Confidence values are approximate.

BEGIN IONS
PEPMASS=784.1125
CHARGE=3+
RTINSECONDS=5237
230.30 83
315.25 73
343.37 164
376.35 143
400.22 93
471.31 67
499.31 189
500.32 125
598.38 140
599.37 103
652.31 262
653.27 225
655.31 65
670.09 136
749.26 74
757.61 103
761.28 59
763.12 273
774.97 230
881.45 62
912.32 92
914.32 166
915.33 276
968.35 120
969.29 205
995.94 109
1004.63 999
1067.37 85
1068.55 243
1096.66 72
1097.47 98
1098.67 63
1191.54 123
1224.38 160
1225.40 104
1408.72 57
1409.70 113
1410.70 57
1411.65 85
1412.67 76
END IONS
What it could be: {"[+229.1629]-IPGTSNNGLEEEFK[+229.1629]K[+229.1629]": "uncertain"}
Annotated peaks: y1 +K[+229.1629] at 376.35, y14^2 at 1004.63, y14^3 at 670.09, b1 +[+229.1629]-I at 343.37, b4 +PGT at 598.38, a1 at 315.25

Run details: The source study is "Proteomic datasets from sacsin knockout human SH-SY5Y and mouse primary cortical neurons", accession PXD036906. The sample was obtained from Mus musculus. The proteins had been digested by trypsin. Note that fragmentation was by CID. MS2 resolution: low (0.5 m/z tolerance).